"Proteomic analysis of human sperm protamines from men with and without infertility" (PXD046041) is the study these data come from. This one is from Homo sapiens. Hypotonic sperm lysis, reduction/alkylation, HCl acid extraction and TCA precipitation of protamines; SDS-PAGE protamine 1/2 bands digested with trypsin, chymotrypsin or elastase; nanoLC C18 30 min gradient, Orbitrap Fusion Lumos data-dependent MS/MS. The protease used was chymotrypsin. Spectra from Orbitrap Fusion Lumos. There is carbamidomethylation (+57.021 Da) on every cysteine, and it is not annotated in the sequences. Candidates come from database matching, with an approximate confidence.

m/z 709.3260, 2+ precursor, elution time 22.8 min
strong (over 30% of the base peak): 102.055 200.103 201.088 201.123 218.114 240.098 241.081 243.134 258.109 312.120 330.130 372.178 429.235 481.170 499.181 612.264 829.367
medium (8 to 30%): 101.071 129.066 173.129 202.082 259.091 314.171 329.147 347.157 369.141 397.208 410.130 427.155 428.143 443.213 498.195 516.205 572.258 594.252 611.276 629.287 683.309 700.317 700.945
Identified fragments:
  218.114 y(2)
  347.157 y(3)
  202.082 b(2)
  516.205 b(6)
  629.287 b(7)
  700.317 b(8)
  829.367 b(9)
  200.103 y(2)-H2O
  201.088 y(2)-NH3
  329.147 y(3)-H2O
  330.130 y(3)-NH3
  572.258 y(5)-NH3
  427.155 b(5)-H2O
  428.143 b(5)-NH3
  498.195 b(6)-H2O
  499.181 b(6)-NH3
  611.276 b(7)-H2O
  612.264 b(7)-NH3
  683.309 b(8)-NH3
  129.066 GA internal
  240.098 EQ-H2O internal
  241.081 EE-H2O internal
  243.134 EL internal
  258.109 EQ internal
  259.091 EE internal
  314.171 LAE internal
  372.178 ELE internal
  443.213 AELE internal
  101.071 immonium Q
  102.055 immonium E
Best match: SNDGAALAELEEQA
Probability: 99%
Modifications: none
Error: +0.4 ppm
Cleavages seen: 7 of 13
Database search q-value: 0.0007
From protein: A-kinase anchor protein 4 (AKAP4, Q5JQC9)
Taxon: Homo sapiens
Measured neutral mass: 1416.637 Da
Order not fixed by the main ion series: S1-N2, D3-A6, L10-E11, Q13-A14